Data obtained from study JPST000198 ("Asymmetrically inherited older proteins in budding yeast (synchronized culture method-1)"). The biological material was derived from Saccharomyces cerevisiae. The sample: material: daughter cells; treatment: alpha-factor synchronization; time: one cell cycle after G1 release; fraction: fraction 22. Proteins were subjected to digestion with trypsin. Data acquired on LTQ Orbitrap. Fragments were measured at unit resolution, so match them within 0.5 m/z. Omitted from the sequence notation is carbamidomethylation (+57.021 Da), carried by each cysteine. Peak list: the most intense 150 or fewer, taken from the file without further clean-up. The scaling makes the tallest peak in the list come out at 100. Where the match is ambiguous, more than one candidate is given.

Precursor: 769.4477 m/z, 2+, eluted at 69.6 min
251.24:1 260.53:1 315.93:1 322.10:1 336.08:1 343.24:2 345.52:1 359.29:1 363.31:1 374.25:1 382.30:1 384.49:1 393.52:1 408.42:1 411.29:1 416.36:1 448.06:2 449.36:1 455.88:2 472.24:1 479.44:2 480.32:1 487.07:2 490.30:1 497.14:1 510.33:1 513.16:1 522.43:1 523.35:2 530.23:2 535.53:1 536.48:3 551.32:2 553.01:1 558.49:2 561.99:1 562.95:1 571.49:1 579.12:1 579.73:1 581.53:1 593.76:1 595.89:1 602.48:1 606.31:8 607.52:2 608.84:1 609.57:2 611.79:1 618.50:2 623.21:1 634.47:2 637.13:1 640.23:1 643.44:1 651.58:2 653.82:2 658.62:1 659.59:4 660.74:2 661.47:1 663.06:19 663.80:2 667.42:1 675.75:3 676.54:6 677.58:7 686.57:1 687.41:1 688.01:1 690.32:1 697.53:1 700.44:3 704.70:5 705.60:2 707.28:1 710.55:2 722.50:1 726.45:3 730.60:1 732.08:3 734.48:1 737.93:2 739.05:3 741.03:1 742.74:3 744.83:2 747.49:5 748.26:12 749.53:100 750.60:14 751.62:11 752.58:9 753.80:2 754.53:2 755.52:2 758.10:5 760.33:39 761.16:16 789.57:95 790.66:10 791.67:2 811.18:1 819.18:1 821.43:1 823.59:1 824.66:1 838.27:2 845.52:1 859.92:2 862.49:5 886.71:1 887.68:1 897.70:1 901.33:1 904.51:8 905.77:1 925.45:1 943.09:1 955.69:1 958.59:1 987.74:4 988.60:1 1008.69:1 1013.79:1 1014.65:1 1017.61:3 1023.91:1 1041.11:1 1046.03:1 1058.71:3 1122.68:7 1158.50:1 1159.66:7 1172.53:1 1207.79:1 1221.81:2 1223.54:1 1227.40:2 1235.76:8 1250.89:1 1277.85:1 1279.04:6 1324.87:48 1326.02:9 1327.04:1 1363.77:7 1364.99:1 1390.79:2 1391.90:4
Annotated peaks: y5+ at 676.54 | y6+ +L at 789.57 | y7+ +D at 904.51 | y8+ +I at 1017.61 | y11+ +PPI at 1324.87 | y11++ at 663.06 | b6+ at 634.47 | b7+ +D at 749.53 | b8+ +L at 862.49 | b10+ +PY at 1122.68 | b11+ +I at 1235.76 | b12+ +Q at 1363.77 | p-H2O++ at 760.33 | b7+ 13C at 750.60 | y6+ 13C at 790.66 | y11+ 13C at 1326.02
Match: GRPPIIDLPYIQR (very strong)
Chemical formula: C71H116N20O18
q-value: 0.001
Measured neutral mass: 1536.881 Da
Order taken from the database: G1-R2, P3-I5, P9-Y10